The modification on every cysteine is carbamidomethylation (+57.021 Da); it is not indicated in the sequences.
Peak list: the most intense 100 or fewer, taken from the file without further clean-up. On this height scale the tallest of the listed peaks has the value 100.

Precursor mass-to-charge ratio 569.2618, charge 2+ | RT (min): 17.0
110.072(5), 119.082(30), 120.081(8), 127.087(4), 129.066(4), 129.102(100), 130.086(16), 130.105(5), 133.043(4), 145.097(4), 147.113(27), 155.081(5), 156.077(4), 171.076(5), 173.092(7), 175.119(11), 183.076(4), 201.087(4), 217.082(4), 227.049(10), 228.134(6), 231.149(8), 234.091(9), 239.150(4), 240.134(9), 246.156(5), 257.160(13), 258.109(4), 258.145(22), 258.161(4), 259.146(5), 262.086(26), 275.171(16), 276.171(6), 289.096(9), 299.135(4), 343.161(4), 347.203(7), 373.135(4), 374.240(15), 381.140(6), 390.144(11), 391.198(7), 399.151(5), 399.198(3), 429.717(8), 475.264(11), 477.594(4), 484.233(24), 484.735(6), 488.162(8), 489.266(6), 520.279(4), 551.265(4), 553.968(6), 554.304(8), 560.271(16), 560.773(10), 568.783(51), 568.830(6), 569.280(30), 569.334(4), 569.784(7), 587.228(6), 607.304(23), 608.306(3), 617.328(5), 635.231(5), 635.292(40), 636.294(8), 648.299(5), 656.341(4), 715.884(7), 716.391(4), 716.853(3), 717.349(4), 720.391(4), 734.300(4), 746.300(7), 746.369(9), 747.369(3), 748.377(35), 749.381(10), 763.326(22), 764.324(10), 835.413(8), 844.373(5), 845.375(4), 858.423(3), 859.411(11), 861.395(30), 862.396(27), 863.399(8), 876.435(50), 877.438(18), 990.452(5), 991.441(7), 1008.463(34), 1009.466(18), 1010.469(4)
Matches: {"TCQLCQTAR": "very high"}
Modifications: only the fixed ones
Formula: C43H76N16O16S2
Mass error: +2.1 ppm
Bonds covered: 7 of 8
Observed mass: 1136.509 Da
Residues whose order the peaks leave open: T1-C2
Peak labels: 876.435 -> y7; 635.292 -> y5; 748.377 -> y6; 262.086 -> b2; 877.438 -> y7+i; 390.144 -> b3; 859.411 -> y7-NH3; 175.119 -> y1; 475.264 -> y4; 749.381 -> y6+i; 234.091 -> a2; 429.717 -> y7-H2O^2; 636.294 -> y5+i; 347.203 -> y3; 246.156 -> y2; 133.043 -> imm(C(cam)); 858.423 -> y7-H2O
Likely also present: KFDEQDVQK, charge 2, m/z 568.78; its peaks: 147.113 -> y1; 275.171 -> y2; 276.171 -> b2; 374.240 -> y3; 391.198 -> b3; 489.266 -> y4; 617.328 -> y5; 648.299 -> b5; 746.369 -> y6; 763.326 -> b6; 861.395 -> y7; 862.396 -> b7; 990.452 -> b8; 1008.463 -> y8

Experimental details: The sample under study is from Phaffia rhodozyma. The protein sample was treated with trypsin for digestion. Instrument and fragmentation method: Q Exactive HF-X, HCD.